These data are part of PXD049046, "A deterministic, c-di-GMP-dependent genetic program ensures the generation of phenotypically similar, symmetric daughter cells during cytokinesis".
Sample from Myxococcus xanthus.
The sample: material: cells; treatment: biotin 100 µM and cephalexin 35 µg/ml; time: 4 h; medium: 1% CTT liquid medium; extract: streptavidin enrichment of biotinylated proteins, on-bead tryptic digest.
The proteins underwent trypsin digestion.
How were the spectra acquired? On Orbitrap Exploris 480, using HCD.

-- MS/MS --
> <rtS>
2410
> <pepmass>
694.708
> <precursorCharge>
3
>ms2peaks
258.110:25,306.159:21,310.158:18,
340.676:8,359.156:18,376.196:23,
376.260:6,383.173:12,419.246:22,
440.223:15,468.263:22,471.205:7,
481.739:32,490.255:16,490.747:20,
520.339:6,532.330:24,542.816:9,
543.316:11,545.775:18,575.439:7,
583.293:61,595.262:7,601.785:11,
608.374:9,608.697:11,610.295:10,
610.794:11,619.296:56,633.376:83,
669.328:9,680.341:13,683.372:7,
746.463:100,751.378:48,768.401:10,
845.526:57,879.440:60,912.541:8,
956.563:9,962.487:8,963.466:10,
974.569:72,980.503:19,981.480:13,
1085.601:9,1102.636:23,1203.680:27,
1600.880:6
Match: LK(+226.08)DPAQTQEVLTLLMR, probability 80%
Fragment assignments:
internal QE 258.11
y(2) 306.16
b(4)²⁺ 340.68
internal TQE 359.16
b(5)²⁺ 376.20
y(3) 419.25
b(6)²⁺ 440.22
b(2) 468.26
b(7)-H2O²⁺ 481.74
b(7)²⁺ 490.75
y(4) 532.33
y(9)-H2O²⁺ 542.82
y(9)-H2O²⁺ 13C 543.32
b(8)-H2O²⁺ 545.78
b(3) 583.29
b(9)-H2O²⁺ 610.30
b(9)-NH3²⁺ 610.79
b(9)²⁺ 619.30
y(5) 633.38
b(4) 680.34
y(6) 746.46
b(5) 751.38
y(7) 845.53
b(6) 879.44
y(8)-H2O 956.56
b(7)-H2O 962.49
b(7)-NH3 963.47
y(8) 974.57
b(7) 980.50
y(9)-NH3 1085.60
y(9) 1102.64
y(10) 1203.68